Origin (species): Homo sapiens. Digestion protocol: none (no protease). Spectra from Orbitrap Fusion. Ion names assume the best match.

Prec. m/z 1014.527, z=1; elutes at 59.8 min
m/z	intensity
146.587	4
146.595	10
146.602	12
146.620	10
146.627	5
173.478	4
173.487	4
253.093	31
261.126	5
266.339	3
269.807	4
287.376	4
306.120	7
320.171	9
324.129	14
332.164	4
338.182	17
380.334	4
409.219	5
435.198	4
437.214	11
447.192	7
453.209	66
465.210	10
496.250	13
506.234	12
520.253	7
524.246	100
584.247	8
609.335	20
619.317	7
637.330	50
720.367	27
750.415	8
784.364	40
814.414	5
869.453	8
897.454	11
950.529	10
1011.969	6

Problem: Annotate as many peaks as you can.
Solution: 814.414 y7; 338.182 b3; 453.209 b4; 524.246 b5; 637.330 b6; 784.364 b7; 897.454 b8; 750.415 y7-CH4SO; 435.198 b4-H2O; 506.234 b5-H2O; 619.317 b6-H2O; 720.367 b7-CH4SO; 496.250 a5; 609.335 a6; 869.453 a8; 950.529 parent-CH4SO; 253.093 int(HD); 261.126 int(IM(+15.99)); 324.129 int(HDA); 332.164 int(AIM(+15.99)); 437.214 int(LHDA); 447.192 int(DAIM(+15.99))

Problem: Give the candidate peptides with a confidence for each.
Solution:
#1 SLHDAIM(+15.99)IV: 0.99

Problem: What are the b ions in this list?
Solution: b3, b4, b5, b6, b7 and b8.

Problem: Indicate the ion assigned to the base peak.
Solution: The peak at m/z 524.246 is assigned to b5, which represents the first 5 residues (SLHDA), charge 1+.

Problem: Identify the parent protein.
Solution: T-complex protein 1 subunit eta (CCT7, Q99832), residues 388 to 396.

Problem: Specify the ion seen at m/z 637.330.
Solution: m/z 637.330 is b6: the first 6 residues (SLHDAI), charge 1+.